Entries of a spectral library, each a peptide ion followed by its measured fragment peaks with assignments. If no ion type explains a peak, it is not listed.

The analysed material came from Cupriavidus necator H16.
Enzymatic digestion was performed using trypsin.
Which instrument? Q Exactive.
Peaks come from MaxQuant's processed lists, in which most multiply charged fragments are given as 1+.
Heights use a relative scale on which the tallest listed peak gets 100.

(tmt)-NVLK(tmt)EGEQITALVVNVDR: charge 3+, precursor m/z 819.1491
(101.072, 8%) imm(Q)
(102.056, 6%) imm(E)
(112.088, 4%) imm(R-NH3)
(158.093, 5%) y(1)-NH3
(175.120, 41%) y(1)
(230.172, 38%) whole tag
(273.121, 3%) y(2)-NH3
(344.215, 8%) b(1)
(415.289, 4%) a(2)
(443.283, 6%) b(2)
(600.394, 4%) int(LK(tmt)E)
(602.329, 4%) y(5)
(701.399, 4%) y(6)
(812.478, 11%) b(11)-H2O++
(885.512, 5%) y(8)
(913.628, 3%) b(4)
(986.565, 11%) y(9)
(1042.671, 7%) b(5)
(1099.647, 3%) y(10)
(1099.696, 3%) b(6)
(1228.736, 13%) b(7)
(1328.801, 6%) a(8)
(1356.791, 32%) b(8)
(1413.773, 4%) y(13)
(1469.876, 10%) b(9)
(1552.914, 8%) b(10)-H2O
(1570.926, 11%) b(10)
(1641.960, 14%) b(11)
(1755.044, 12%) b(12)
(1854.118, 5%) b(13)
(2013.164, 4%) y(16)
(2112.206, 5%) y(17)
(2455.443, 100%) prec
P(correct): 0.99

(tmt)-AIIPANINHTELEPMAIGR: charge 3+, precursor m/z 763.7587
(102.056, 7%) imm(E)
(110.072, 89%) imm(H)
(112.088, 8%) imm(R-NH3)
(158.093, 12%) y(1)-NH3
(175.120, 40%) y(1)
(215.115, 6%) y(2)-NH3
(230.172, 100%) whole tag
(232.142, 11%) y(2)
(273.214, 11%) a(1)
(283.141, 18%) int(PAN)
(300.140, 10%) int(PMA)
(301.209, 29%) b(1)
(414.293, 46%) b(2)
(416.265, 6%) y(4)
(527.378, 76%) b(3)
(627.327, 8%) y(11)++
(644.356, 43%) y(6)
(695.468, 14%) b(5)
(773.398, 9%) y(7)
(789.395, 64%) y(14)-NH3++
(809.510, 34%) b(6)
(886.483, 22%) y(8)
(922.592, 9%) b(7)
(964.514, 6%) b(16)-NH3++
(1015.529, 21%) y(9)
(1036.639, 15%) b(8)
(1116.573, 36%) y(10)
(1173.697, 8%) b(9)
(1235.621, 7%) y(11)-H2O
(1253.627, 12%) y(11)
(1367.671, 9%) y(12)
P(correct): 0.99

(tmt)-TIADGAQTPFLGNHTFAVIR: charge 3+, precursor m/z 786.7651
(101.072, 26%) imm(Q)
(110.072, 29%) imm(H)
(112.088, 6%) imm(R-NH3)
(120.082, 28%) imm(F)
(158.094, 7%) y(1)-NH3
(175.120, 33%) y(1)
(230.172, 100%) whole tag
(288.205, 5%) y(2)
(331.220, 17%) b(1)
(358.214, 5%) int(PFL)
(444.304, 17%) b(2)
(515.342, 20%) b(3)
(605.379, 10%) y(5)
(612.358, 26%) b(4)-H2O
(630.369, 34%) b(4)
(687.391, 66%) b(5)
(706.428, 17%) y(6)
(730.432, 16%) a(6)
(758.427, 53%) b(6)
(825.480, 7%) y(7)-H2O
(843.484, 14%) y(7)
(886.487, 31%) b(7)
(957.530, 11%) y(8)
(969.525, 19%) b(8)-H2O
(987.534, 13%) b(8)
(1014.551, 39%) y(9)
(1127.638, 25%) y(10)
(1274.703, 9%) y(11)
(1371.758, 54%) y(12)
P(correct): 0.99

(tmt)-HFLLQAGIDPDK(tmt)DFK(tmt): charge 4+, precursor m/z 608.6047
(101.072, 10%) imm(Q)
(110.072, 4%) imm(H)
(120.082, 20%) imm(F)
(143.119, 6%) int(GI-CO)
(171.114, 2%) int(GI)
(172.109, 2%) int(QA-CO)
(185.093, 2%) int(DP-CO)
(200.104, 2%) int(QA)
(213.088, 2%) int(DP)
(230.172, 26%) whole tag
(242.151, 4%) int(LQ)
(286.141, 2%) int(GID)
(339.236, 3%) a(1)
(367.231, 25%) b(1)
(376.278, 12%) y(1)
(473.295, 3%) int(DK(tmt))
(486.304, 5%) a(2)
(514.300, 48%) b(2)
(523.346, 15%) y(2)
(599.390, 20%) a(3)
(627.384, 51%) b(3)
(638.374, 4%) y(3)
(685.374, 8%) int(DPDK(tmt))
(712.473, 4%) a(4)
(740.468, 26%) b(4)
(840.530, 2%) a(5)
(868.528, 12%) b(5)
(939.564, 4%) b(6)
(979.552, 1%) b(7)-NH3
(995.634, 24%) y(4)
(996.583, 2%) b(7)
(1110.662, 5%) y(5)
(1207.713, 100%) y(6)
(1322.739, 15%) y(7)
(1435.828, 3%) y(8)
(1492.846, 14%) y(9)
(1563.884, 14%) y(10)
(1674.914, 6%) y(11)-NH3
(1691.940, 3%) y(11)
P(correct): 0.99

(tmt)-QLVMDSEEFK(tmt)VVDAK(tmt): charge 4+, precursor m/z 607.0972
(101.072, 9%) imm(Q)
(102.056, 25%) imm(E)
(104.054, 21%) imm(M)
(120.082, 48%) imm(F)
(230.171, 100%) whole tag
(358.231, 30%) b(1)
(376.278, 59%) y(1)
(443.321, 6%) a(2)
(447.315, 50%) y(2)
(471.315, 46%) b(2)
(562.342, 49%) y(3)
(570.384, 65%) b(3)
(634.378, 15%) int(EFK(tmt))
(661.410, 20%) y(4)
(701.423, 15%) b(4)
(760.480, 8%) y(5)
(816.451, 28%) b(5)
(885.470, 11%) b(6)-H2O
(903.482, 11%) b(6)
(1032.523, 9%) b(7)
(1117.738, 14%) y(6)
(1161.568, 8%) b(8)
(1264.809, 29%) y(7)
(1393.853, 15%) y(8)
(1609.922, 9%) y(10)
(1637.901, 5%) a(10)
(1665.896, 25%) b(10)
(1724.947, 5%) y(11)
P(correct): 0.99